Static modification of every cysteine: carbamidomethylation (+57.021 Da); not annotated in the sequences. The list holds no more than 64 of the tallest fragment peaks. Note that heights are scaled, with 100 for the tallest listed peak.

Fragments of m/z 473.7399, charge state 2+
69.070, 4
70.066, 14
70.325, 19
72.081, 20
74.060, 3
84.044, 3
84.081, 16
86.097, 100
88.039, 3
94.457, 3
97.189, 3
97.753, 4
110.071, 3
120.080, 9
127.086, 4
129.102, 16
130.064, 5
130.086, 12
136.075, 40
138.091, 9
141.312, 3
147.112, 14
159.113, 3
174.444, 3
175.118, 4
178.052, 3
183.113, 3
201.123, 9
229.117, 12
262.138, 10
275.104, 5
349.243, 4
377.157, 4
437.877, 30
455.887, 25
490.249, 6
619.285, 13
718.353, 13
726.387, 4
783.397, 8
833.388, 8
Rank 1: IDVELDDK [confident]
Theoretical neutral mass: 945.4655 Da; Matched intensity: 54%; Backbone bonds with an ion: 6 of 7; Observed mass: 945.465 Da; Order not fixed by the main ion series: L5-D6
Labelled peaks: imm(V) (72.081); imm(E-18) (84.044); imm(K-17) (84.081); imm(L/I) (86.097); imm(D) (88.039); y1-18 (129.102); y1-17 (130.086); y1 (147.112); a2 (201.123); b2 (229.117); y2 (262.138); y4 (490.249); y5 (619.285); y6 (718.353); y7 (833.388)

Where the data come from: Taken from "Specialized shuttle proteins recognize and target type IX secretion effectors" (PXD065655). Organism: Flavobacterium johnsoniae. The digesting enzyme was trypsin. Measured on Q Exactive Plus. Note that fragments of known charge are reported as if singly charged.